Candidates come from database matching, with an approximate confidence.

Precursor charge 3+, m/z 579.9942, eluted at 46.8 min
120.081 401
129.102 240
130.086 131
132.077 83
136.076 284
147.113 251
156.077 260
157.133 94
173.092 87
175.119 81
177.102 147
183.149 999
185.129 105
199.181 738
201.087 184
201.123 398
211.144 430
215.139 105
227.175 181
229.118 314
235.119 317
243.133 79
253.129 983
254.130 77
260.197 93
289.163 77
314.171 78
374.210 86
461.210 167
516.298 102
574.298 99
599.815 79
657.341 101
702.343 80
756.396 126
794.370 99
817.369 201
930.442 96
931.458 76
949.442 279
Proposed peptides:
* LIEALC[Carbamidomethyl]AE[Methyl]HSINLLK | 0.35
* none of these | 0.65
Measured neutral mass: 1736.961 Da
Peak labels: a_2 199.181 | y_1 147.113 | y_1-H2O 129.102 | b_2 227.175 | y_1-NH3 130.086 | y_13^2 756.396 | y_2 260.197 | y_10^2 599.815

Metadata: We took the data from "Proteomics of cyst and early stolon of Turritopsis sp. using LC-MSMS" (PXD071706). Sample conditions: organism: Turritopsis sp; material: early stolon; treatment: mechanical injury. Proteolysis was carried out with trypsin. Data were collected with HCD fragmentation on LTQ Orbitrap.